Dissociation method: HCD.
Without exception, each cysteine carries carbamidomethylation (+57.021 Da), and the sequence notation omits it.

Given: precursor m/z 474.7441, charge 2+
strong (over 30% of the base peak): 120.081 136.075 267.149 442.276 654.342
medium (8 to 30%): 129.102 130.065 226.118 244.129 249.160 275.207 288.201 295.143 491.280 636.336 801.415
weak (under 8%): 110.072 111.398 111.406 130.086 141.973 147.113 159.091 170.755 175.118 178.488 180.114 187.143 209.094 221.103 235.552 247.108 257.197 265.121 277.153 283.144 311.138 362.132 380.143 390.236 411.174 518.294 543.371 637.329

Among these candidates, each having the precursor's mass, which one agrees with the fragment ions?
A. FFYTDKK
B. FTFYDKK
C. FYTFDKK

Answer: A (FFYTDKK). b and y ions matched to peaks: 7 for A, 5 for B and 5 for C.

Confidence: 99%
What each peak is:
m/z 120.081: Imm-F
m/z 129.102: y1-H2O
m/z 130.086: y1-NH3
m/z 136.075: Imm-Y
m/z 147.113: y1
m/z 244.129: internal DK
m/z 257.197: y2-H2O
m/z 267.149: a2
m/z 275.207: y2
m/z 283.144: internal FY-CO
m/z 295.143: b2
m/z 311.138: internal FY
m/z 362.132: internal YTD-H2O
m/z 380.143: internal YTD
m/z 390.236: y3
m/z 491.280: y4
m/z 636.336: y5-H2O
m/z 637.329: y5-NH3
m/z 654.342: y5
m/z 801.415: y6